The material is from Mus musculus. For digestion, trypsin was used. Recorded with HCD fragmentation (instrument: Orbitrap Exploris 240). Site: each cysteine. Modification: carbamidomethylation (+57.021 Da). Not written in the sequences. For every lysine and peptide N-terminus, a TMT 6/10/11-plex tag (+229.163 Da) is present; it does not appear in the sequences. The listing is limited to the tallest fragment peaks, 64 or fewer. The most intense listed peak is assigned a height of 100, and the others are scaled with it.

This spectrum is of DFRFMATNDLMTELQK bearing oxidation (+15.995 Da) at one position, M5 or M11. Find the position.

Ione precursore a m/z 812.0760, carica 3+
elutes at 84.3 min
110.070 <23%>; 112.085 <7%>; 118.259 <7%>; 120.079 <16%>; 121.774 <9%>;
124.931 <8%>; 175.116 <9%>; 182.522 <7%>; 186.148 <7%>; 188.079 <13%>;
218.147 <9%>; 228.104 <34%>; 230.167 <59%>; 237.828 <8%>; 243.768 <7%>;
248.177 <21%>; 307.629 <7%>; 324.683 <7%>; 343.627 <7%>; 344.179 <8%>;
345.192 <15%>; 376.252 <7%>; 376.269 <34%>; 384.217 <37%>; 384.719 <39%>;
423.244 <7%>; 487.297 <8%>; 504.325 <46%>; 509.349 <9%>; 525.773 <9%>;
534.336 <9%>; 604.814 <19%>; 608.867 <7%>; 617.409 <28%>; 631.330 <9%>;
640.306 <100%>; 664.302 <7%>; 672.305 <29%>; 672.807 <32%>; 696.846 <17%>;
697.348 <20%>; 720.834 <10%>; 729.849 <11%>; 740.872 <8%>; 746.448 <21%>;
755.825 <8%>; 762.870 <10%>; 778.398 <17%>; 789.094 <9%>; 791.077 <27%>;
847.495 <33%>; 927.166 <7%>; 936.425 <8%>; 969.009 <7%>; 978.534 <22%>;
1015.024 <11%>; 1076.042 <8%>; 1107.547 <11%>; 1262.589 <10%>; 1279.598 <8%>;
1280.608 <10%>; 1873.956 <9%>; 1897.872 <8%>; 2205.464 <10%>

With the modification at M5, the peptide reads DFRFM(ox)ATNDLMTELQK. There is a fit between b9++ at 672.305 and y6 at 978.534 and M5, and none between b9++ at 672.305 and y6 at 978.534 and M11.

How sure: secure
What each peak is: [(112.09, "imm(R-NH3)"), (120.08, "imm(F)"), (230.17, "cleaved tag"), (324.68, "b3++"), (344.18, "int TEL"), (345.19, "b1"), (376.27, "y1"), (487.30, "y2-NH3"), (504.33, "y2"), (617.41, "y3"), (631.33, "b3-NH3"), (672.31, "b9++"), (672.81, "b9++ iso1"), (697.35, "y15+++"), (746.45, "y4"), (778.40, "b4-NH3"), (847.50, "y5"), (978.53, "y6"), (1279.60, "b9-CH4SO"), (1280.61, "b9-CH4SO iso1")]